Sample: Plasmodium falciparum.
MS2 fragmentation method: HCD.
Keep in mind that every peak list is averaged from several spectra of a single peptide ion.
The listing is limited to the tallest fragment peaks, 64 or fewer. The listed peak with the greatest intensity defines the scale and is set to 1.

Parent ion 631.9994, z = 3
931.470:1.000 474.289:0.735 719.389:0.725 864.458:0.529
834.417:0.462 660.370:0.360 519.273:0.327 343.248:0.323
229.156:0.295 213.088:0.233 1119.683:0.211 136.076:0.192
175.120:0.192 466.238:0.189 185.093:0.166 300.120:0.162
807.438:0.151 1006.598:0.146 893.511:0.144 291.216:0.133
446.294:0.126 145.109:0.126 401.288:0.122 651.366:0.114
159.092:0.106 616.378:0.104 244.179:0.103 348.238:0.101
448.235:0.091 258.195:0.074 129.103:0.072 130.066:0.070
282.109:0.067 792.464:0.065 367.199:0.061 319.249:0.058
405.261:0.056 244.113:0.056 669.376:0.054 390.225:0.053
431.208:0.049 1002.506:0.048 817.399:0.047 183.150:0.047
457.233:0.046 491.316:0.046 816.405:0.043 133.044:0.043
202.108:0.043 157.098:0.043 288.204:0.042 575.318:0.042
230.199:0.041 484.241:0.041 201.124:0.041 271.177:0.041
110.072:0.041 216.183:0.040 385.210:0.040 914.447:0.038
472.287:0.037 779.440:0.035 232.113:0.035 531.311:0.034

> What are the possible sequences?
#1 [iTRAQ4plex]-VVMWFGVPDSLAC[Carbamidomethyl]IR [99%]

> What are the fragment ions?
931.470 (y8+); 474.289 (b3+); 719.389 (y6+); 864.458 (b6+); 834.417 (y7+); 660.370 (b4+); 519.273 (y4+); 343.248 (b2+); 213.088 (internal PD); 175.120 (y1+); 466.238 (y8++); 185.093 (internal PD-CO); 300.120 (internal PDS); 807.438 (b5+); 446.294 (a3+); 145.109 (intact tag); 159.092 (imm W); 244.179 (b1+); 448.235 (y3+); 129.103 (internal GV-CO); 282.109 (internal PDS-H2O); 431.208 (y3-NH3+); 457.233 (y8-H2O++); 816.405 (y7-H2O+); 133.044 (imm C(cam)); 157.098 (internal GV); 288.204 (y2+); 484.241 (internal PDSLA); 201.124 (internal SL); 271.177 (y2-NH3+); 216.183 (a1+); 914.447 (y8-NH3+); 779.440 (a5+)

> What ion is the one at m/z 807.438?
Identity of m/z 807.438: b5+ - the first 5 residues (VVMWF), charge 1+.

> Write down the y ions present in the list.
y1, y2, y3, y4, y6, y7 and y8.